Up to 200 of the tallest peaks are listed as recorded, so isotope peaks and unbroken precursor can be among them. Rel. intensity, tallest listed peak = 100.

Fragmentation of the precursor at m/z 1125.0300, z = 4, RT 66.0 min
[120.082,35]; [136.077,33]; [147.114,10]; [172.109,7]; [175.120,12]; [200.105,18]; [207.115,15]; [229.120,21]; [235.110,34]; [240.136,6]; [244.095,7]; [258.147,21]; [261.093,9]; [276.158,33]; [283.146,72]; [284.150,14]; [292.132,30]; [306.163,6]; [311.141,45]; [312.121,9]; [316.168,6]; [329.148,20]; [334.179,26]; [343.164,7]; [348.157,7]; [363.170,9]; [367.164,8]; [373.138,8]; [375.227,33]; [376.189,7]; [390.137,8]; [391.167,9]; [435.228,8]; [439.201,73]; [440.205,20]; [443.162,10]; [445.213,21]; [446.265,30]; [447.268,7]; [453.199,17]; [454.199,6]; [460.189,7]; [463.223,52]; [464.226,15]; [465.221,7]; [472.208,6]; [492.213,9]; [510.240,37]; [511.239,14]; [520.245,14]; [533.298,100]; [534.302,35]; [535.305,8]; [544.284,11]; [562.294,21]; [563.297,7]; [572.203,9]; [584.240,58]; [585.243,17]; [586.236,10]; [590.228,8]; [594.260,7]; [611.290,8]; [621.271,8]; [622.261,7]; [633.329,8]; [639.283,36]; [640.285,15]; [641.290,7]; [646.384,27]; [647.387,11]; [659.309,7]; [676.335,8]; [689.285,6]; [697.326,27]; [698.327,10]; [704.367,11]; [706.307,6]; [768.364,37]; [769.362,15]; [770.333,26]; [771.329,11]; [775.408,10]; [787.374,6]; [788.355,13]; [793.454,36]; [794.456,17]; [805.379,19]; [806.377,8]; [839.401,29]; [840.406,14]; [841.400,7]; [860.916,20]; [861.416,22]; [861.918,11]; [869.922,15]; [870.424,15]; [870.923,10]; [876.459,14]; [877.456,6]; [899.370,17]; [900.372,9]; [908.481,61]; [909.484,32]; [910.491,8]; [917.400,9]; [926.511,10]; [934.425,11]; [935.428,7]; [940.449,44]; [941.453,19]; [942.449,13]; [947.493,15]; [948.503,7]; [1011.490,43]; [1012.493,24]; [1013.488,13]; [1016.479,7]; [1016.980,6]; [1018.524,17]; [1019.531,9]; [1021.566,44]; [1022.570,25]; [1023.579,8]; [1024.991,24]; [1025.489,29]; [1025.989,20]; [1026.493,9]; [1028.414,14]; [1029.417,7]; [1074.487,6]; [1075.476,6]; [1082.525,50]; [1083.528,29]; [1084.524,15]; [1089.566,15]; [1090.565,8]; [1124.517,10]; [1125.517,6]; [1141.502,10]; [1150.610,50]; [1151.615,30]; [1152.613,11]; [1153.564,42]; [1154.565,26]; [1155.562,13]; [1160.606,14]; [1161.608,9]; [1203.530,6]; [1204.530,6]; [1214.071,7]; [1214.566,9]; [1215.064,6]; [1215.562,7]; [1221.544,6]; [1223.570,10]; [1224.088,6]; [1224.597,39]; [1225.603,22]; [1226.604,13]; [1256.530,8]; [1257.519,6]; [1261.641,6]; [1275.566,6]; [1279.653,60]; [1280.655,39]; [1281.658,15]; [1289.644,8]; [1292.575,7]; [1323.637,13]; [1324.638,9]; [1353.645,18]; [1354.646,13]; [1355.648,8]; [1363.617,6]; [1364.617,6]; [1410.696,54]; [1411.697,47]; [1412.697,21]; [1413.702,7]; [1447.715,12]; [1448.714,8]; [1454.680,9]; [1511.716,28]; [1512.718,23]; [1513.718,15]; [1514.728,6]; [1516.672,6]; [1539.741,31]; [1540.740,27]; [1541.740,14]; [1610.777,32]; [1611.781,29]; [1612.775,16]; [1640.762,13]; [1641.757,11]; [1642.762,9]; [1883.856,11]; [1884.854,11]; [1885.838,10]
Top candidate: RLFGEKSC[Carbamidomethyl]DFLSSFRDSC[Carbamidomethyl]QKFYQAEMEELDFISAVEK [high]
Chemical formula: C198H298N50O64S3 | Theoretical neutral mass: 4496.0763 Da | Error: +3.2 ppm | Share of listed intensity explained: 45% | Bond coverage: 17 of 36 | Precursor neutral mass: 4496.091 Da
What each peak is: 147.114 y1+; 276.158 y2+; 375.227 y3+; 446.265 y4+; 533.298 y5+; 646.384 y6+; 793.454 y7+; 908.481 y8+; 1021.566 y9+; 1150.610 y10+; 1279.653 y11+; 1410.696 y12+; 1539.741 y13+; 1610.777 y14+; 869.922 y15++; 1024.991 y17++; 1883.856 y31++; 258.147 y2-H2O+; 1261.641 y11-H2O+; 860.916 y15-H2O++; 1016.479 y17-NH3++; 1224.088 y20-H2O++; 1223.570 b10-NH3+; 329.148 internal-QAE; 363.170 internal-YQA; 376.189 internal-DFL; 390.137 internal-EME; 435.228 internal-FLSS; 439.201 internal-FYQ; 460.189 internal-QAEM; 463.223 internal-DFLS; 492.213 internal-YQAE; 510.240 internal-FYQA; 120.082 Imm-F; 136.077 Imm-Y; 440.205 internal-FYQ 13C; 447.268 y4+ 13C; 464.226 internal-DFLS 13C; 511.239 internal-FYQA 13C; 534.302 y5+ 13C; 535.305 y5+ 13C2; 647.387 y6+ 13C; 794.456 y7+ 13C; 861.416 y15-H2O++ 13C; 861.918 y15-H2O++ 13C2; 870.424 y15++ 13C; 870.923 y15++ 13C2; 909.484 y8+ 13C; 910.491 y8+ 13C2; 1016.980 y17-NH3++ 13C; 1022.570 y9+ 13C; 1023.579 y9+ 13C2; 1025.489 y17++ 13C; 1025.989 y17++ 13C2; 1026.493 y17++ 13C3; 1151.615 y10+ 13C; 1152.613 y10+ 13C2; 1280.655 y11+ 13C; 1281.658 y11+ 13C2; 1411.697 y12+ 13C; 1412.697 y12+ 13C2; 1413.702 y12+ 13C3; 1540.740 y13+ 13C; 1541.740 y13+ 13C2; 1611.781 y14+ 13C; 1612.775 y14+ 13C2

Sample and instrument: The specimen is from Homo sapiens. The data were collected using HCD fragmentation.